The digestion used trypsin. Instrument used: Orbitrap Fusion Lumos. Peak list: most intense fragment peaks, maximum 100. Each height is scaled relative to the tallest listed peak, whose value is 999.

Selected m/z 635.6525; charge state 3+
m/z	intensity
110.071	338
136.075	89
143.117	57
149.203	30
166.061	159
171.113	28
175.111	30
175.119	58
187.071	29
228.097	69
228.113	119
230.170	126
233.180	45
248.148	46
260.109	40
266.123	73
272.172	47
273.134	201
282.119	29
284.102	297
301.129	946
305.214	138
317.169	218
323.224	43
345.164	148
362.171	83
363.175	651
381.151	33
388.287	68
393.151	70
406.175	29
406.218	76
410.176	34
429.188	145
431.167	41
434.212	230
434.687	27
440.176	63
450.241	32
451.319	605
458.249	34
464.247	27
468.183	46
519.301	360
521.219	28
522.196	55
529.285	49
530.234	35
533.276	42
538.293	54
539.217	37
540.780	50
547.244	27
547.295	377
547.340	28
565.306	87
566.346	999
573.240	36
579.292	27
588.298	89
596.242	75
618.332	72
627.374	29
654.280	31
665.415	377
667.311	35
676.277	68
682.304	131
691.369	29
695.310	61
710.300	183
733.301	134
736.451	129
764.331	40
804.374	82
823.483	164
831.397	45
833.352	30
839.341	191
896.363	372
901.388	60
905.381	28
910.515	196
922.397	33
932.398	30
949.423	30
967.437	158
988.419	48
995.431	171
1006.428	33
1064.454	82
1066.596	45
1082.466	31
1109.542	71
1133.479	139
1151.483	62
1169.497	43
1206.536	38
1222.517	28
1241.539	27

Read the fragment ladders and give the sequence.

Precursor m/z 635.6525, charge 3+, neutral mass 1903.936 Da.

y series, C-terminal end first, starting from the mass of water plus a proton (19.018):
y1 451.319: +432.301 = K(+304.21)
y2 566.346: +115.027 = D
y3 665.415: +99.069 = V
y4 736.451: +71.036 = A
y5 823.483: +87.032 = S
y6 910.515: +87.032 = S
y8 1066.596: +156.081 = maybe G + V; order not shown
Last y -> MH+ (whole peptide): 838.35 = residues not identified by this step

Start at 1.007 (a proton) and follow the b series from the N-terminus:
b2 301.129: +300.122 = maybe H + Y, or N + W; order not shown
b3 429.188: +128.059 = Q
b5 573.240: +144.052 = maybe G + S; order not shown
b6 710.300: +137.060 = H
b7 839.341: +129.041 = E
b8 896.363: +57.022 = G
b9 995.431: +99.068 = V
b10 1082.466: +87.035 = S
b11 1169.497: +87.031 = S

Reading, N- to C-terminus: (300.122 Da)Q(144.052 Da)HEGVSSAVDK[+304.2071] (unresolved stretches are given as masses).

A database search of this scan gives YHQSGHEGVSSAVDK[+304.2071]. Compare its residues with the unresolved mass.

Gap 300.122 -> YH (300.122)
Gap 144.052 -> SG (144.053)
Peptide mass: 1903.935 Da (calculated).

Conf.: 0.99
Interpreted peaks: Imm-H 110.07, Imm-Y 136.08, AV-CO internal 143.12, AV internal 171.11, EG internal 187.07, HQ internal 266.12, a2 273.13, SGH internal 282.12, b2 301.13, tag ion 305.21, GHEG internal 381.15, HQSG internal 410.18, b3 429.19, b8-NH3^2+ 440.18, y1 451.32, y2 566.35, b5 573.24, y3 665.42, a6 682.30, b6 710.30, y4 736.45, y5 823.48, b7 839.34, b8 896.36, y6 910.52, a9 967.44, b9 995.43, b10-H2O 1064.45, y8 1066.60, b10 1082.47, b11-H2O 1151.48, b11 1169.50, b12-H2O 1222.52